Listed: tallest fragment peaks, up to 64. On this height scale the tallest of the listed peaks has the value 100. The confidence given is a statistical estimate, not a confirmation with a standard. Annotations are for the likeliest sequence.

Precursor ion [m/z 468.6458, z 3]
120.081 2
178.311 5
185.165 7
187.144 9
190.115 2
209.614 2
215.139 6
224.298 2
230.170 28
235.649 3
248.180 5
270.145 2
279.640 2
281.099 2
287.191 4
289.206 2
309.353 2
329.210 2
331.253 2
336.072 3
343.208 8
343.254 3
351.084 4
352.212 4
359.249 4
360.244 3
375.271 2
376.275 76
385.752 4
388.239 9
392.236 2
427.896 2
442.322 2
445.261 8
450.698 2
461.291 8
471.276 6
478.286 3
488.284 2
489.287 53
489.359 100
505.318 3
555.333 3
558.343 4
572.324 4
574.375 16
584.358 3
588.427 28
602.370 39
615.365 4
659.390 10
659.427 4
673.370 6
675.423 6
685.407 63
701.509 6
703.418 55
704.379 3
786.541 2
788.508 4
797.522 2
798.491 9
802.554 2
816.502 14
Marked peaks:
376.275 → y1+
489.359 → y2+
588.427 → y3+
701.509 → y4+
802.554 → y5+
287.191 → b1+
388.239 → b2+
489.287 → b3+
602.370 → b4+
703.418 → b5+
816.502 → b6+
359.249 → y1-NH3+
471.276 → b3-H2O+
584.358 → b4-H2O+
685.407 → b5-H2O+
798.491 → b6-H2O+
360.244 → a2+
461.291 → a3+
574.375 → a4+
675.423 → a5+
788.508 → a6+
187.144 → TI-CO internal
215.139 → TI internal
230.170 → cleaved tag
Putative peptide: (tmt)-GTTITLVLK(tmt)
P(correct): 99%
Formula: C59[13C]8H120N12[15N]2O17 | Monoisotopic mass: 1402.9165 Da | Matched intensity: 80% | Bond coverage: 8 of 8 | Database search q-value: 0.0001 | Order not shown by the fragments: none

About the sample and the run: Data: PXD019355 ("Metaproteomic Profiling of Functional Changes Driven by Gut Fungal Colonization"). The sample under study is from Mus musculus. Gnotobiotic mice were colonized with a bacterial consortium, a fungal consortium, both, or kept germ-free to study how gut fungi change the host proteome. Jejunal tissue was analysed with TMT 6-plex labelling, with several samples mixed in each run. Recorded for this sample: material: jejunal tissue. Proteolytic enzyme: trypsin. Instrument: Orbitrap Fusion Lumos, HCD.